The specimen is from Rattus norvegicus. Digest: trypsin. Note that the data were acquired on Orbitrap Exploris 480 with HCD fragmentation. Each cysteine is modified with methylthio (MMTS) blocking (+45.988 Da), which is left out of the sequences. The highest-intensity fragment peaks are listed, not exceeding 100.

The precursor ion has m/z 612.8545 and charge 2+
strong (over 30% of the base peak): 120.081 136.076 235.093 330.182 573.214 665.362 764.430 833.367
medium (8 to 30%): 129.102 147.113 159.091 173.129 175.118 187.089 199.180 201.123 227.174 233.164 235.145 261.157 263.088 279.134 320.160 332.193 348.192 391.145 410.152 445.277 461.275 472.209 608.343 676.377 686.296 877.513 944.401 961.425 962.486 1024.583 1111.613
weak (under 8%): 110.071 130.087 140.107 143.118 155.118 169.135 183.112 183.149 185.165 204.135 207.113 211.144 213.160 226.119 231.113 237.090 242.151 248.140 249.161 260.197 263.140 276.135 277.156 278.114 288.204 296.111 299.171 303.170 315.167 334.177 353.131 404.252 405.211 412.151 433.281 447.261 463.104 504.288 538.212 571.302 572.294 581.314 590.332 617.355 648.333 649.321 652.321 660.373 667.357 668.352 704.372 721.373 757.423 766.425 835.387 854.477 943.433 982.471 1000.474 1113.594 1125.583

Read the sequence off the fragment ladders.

With m/z 612.8545 and charge 2+, the precursor has a neutral mass of 1223.694 Da.

y ladder, starting at 19.018 for water plus a proton, read from the C-terminus:
y1 147.113: +128.095 = K
y2 261.157: +114.044 = N
y3 332.193: +71.036 = A
y4 445.277: +113.084 = L/I
y5 608.343: +163.066 = Y
y6 665.362: +57.019 = G
y7 764.430: +99.068 = V
y8 877.513: +113.083 = L/I
y9 1024.583: +147.070 = F
y10 1111.613: +87.030 = S
Last y ion to whole peptide (MH+): 113.09 = L/I

b ladder from the N-terminus, baseline proton = 1.007:
b2 201.123: +200.116 = a gap that could be L/I + S, or T + V
b3 348.192: +147.069 = F
b4 461.275: +113.083 = L/I

Record: peptide LSFLVGYIANK, matched; mass 1223.691 Da, calculated. Note that the steps do not separate L from I.

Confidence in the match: 99%
Peak labels:
147.113	y1
261.157	y2
332.193	y3
445.277	y4
608.343	y5
665.362	y6
764.430	y7
877.513	y8
1024.583	y9
1111.613	y10
201.123	b2
348.192	b3
461.275	b4
129.102	y1-H2O
130.087	y1-NH3
315.167	y3-NH3
648.333	y6-NH3
183.112	b2-H2O
330.182	b3-H2O
173.129	a2
433.281	a4
185.165	internal LV-CO
213.160	internal LV
249.161	internal YI-CO
277.156	internal YI
299.171	internal IAN
320.160	internal VGY
334.177	internal GYI
405.211	internal GYIA
447.261	internal SFLV
120.081	Imm-F
136.076	Imm-Y
Looks chimeric with: CIQFIYGGCK (2+, m/z 612.26): b2 263.088, y2 296.111, y3 353.131, b3 391.145, y4 410.152, b4 538.212, y5 573.214, y6 686.296, y7 833.367, y8 961.425